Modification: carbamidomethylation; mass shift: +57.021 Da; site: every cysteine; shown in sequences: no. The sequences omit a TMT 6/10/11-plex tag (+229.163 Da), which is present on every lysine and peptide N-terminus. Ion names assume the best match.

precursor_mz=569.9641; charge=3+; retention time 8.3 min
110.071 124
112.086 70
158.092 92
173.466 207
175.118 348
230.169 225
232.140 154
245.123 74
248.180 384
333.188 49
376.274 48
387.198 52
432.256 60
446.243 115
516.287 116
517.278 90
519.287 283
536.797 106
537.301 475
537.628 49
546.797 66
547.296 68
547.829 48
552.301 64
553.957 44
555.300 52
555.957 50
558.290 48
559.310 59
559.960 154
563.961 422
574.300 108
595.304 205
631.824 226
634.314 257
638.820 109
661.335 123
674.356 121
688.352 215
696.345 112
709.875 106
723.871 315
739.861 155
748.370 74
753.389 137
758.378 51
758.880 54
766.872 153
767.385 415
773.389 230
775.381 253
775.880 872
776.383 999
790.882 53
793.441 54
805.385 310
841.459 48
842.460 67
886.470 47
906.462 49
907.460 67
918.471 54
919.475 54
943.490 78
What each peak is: 175.118 = y1, 333.188 = y3, 432.256 = y4, 519.287 = y5, 634.314 = y6, 631.824 = y13++, 696.345 = y14++, 446.243 = b2, 517.278 = b3, 574.300 = b4, 661.335 = b5, 748.370 = b6, 805.385 = b7, 918.471 = b8, 595.304 = b10++, 638.820 = b11++, 688.352 = b12++, 723.871 = b13++, 767.385 = b14++, 158.092 = y1-NH3, 245.123 = y2-NH3, 773.389 = y7-NH3, 387.198 = y7-NH3++, 886.470 = y8-NH3, 943.490 = y9-NH3, 758.378 = b14-H2O++, 758.880 = b14-NH3++, 563.961 = prec-H2O+++, 112.086 = immonium R-NH3, 230.169 = whole tag, 919.475 = b8 13C
Best hit: SEAGSSGIRDSVASR - confident
PTMs: only the fixed ones | Mass error: -2.7 ppm | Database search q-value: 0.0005 | Order not shown by the fragments: none

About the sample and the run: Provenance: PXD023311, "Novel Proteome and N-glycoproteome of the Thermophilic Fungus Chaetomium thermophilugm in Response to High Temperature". Sample from Thermochaetoides thermophila. The sample: strain: CGMCC 3.17990; material: mycelium; medium: CCM medium; time: 3 days growth; temperature: 30, 50 and 55 °C mixed in one TMT set; fraction: 11. Proteins were cut into peptides with trypsin. The spectra come from Q Exactive Plus, and fragmentation was by HCD.